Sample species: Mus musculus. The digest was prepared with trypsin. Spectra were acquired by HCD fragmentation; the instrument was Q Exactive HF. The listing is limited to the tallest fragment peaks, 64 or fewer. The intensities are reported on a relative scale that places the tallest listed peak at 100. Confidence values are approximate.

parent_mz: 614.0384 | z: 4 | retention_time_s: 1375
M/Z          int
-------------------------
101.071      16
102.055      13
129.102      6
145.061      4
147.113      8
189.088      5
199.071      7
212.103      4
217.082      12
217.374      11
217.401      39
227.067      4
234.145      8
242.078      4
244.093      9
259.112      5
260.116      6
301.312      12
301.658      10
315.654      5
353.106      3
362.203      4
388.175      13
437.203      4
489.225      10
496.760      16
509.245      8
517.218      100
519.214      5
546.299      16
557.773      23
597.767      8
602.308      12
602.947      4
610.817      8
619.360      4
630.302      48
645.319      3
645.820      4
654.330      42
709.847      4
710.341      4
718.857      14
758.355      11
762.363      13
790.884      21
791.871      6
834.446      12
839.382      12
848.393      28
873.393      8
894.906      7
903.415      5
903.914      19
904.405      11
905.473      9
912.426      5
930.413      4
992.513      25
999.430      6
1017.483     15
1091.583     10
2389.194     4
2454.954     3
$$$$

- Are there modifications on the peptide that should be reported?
  Yes; deamidation on N7.

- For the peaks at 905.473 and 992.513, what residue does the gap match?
  The distance between the peaks is 87.040, which fits the residue mass of serine (S), 87.032.

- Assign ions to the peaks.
  y1+ +K 147.113 | y2+ +S 234.145 | y3+ +Q 362.203 | y5+ +RT 619.360 | y7+ +SQ 834.446 | y8+ +A 905.473 | y9+ +S 992.513 | y9++ 496.760 | y10+ +V 1091.583 | y10++ 546.299 | y11++ +E 610.817 | y12++ +S 654.330 | y13++ +E 718.857 | y14++ +S 762.363 | y15++ +G 790.884 | y16++ +N(deam) 848.393 | y17++ +Q 912.426 | b2+ +RC 260.116 | b3+ +Q 388.175 | b4+ +E 517.218 | b4++ 259.112 | b5+ +I 630.302 | b5++ 315.654 | b6+ +Q 758.355 | b7+ +N(deam) 873.393 | b7++ 437.203 | b8+ +G 930.413 | y1-H2O+ 129.102 | y11-NH3++ 602.308 | y12-H2O++ 645.319 | y12-NH3++ 645.820 | y13-H2O++ 709.847 | y13-NH3++ 710.341 | y16-H2O++ 839.382 | y17-H2O++ 903.415 | y17-NH3++ 903.914 | b9-H2O+ 999.430 | a4+ 489.225 | int(GS) 145.061 | int(SE-CO) 189.088 | int(SE-H2O) 199.071 | int(SE) 217.082 | int(QN(deam)) 244.093 | immonium Q 101.071 | immonium E 102.055

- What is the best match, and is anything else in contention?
  RCQEIQN(deam)GSESEVSASQRTQSK
Match confidence: very high

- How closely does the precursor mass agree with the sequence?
  Expected m/z 614.0385; deviation -0.1 ppm.

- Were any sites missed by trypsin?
  Missed sites: 2, after R1 and R18.